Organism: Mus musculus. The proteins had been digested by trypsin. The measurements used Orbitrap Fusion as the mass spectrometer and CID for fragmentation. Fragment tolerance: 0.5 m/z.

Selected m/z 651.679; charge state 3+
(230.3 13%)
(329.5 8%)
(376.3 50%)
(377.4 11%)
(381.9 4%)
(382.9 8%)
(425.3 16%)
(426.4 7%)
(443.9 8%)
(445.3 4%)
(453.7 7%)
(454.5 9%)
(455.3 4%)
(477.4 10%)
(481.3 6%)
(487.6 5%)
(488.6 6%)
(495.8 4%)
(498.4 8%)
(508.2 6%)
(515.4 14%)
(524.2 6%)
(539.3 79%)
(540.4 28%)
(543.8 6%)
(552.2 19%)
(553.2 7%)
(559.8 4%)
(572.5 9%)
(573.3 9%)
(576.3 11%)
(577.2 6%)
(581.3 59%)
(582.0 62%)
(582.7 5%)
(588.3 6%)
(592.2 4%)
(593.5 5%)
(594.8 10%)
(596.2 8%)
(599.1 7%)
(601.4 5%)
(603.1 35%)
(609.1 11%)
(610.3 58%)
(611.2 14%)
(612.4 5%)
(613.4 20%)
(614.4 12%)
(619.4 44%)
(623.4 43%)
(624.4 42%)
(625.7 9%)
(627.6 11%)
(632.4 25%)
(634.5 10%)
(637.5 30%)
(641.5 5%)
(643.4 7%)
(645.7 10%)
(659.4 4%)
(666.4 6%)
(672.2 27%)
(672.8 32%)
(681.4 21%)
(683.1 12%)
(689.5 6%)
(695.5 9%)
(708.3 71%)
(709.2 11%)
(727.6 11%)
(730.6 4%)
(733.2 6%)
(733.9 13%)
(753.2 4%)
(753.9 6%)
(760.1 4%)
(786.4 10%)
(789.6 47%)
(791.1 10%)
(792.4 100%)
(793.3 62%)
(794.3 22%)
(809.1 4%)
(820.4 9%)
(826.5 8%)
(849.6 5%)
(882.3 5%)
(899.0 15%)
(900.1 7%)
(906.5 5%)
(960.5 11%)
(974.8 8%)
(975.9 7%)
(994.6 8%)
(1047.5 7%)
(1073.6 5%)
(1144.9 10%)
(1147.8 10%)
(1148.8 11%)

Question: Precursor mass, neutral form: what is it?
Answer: (m/z − 1.00728) × 3 = 1952.015 Da.

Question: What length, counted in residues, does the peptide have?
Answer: Peptide length = 15 residues.

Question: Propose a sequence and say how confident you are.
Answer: [+229.1629]-QGT[+79.9663]PVPASGPAAAYK[+229.1629]
Estimated confidence: 98%

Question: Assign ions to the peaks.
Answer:
m/z 376.3: y1
m/z 377.4: y1 isotope
m/z 425.3: y6^2
m/z 453.7: y7^2
m/z 498.4: b3-98
m/z 515.4: b8-18^2
m/z 539.3: y2
m/z 540.4: y2 isotope
m/z 572.5: y10-18^2
m/z 581.3: y10^2
m/z 596.2: b3
m/z 601.4: b10^2
m/z 610.3: y3
m/z 611.2: y3 isotope
m/z 619.4: p-98^3
m/z 623.4: b12-98^2
m/z 645.7: p-18^3
m/z 672.8: b12^2
m/z 681.4: y4
m/z 708.3: b13^2
m/z 789.6: b14^2
m/z 792.4: b5
m/z 793.3: b5 isotope
m/z 849.6: y6
m/z 906.5: y7
m/z 960.5: b7

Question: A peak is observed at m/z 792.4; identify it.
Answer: m/z 792.4 is due to b5, that is, the first 5 residues (QGTPV), charge 1+.

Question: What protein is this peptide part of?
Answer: Voltage-dependent R-type calcium channel subunit alpha-1E (Cacna1e, Q61290), residues 27 to 41.